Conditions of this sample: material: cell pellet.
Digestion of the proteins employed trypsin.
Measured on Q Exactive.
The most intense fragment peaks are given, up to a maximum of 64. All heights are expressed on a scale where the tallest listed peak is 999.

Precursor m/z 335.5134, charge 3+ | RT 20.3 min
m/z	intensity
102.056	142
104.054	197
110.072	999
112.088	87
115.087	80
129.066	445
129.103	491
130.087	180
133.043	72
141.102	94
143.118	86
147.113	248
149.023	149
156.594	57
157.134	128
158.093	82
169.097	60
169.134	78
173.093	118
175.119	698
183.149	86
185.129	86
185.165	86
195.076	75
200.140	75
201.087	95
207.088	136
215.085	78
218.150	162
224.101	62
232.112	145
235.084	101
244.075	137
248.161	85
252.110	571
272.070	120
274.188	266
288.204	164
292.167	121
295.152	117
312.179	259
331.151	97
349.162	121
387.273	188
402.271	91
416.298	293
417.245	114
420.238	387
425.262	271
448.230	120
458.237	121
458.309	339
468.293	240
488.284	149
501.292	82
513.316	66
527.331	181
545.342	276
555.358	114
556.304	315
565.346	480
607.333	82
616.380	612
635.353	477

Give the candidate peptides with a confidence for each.
EC[Carbamidomethyl]VAELRK [85%] or anything else [15%]

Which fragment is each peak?
a(1) 102.056; immonium R-NH3 112.088; y(1)-H2O 129.103; y(1)-NH3 130.087; immonium C(cam) 133.043; y(1) 147.113; y(3)-NH3 2+ 200.140; b(2)-H2O 272.070; y(3) 416.298; y(4)-H2O 527.331; y(4) 545.342; y(5) 616.380
Further peaks fit a co-eluting peptide: HNPVMLHR, 3+, precursor 335.18. Ions: y(1) 175.119; b(2) 252.110; y(2) 312.179; b(3) 349.162; y(3) 425.262; b(4) 448.230; y(4) 556.304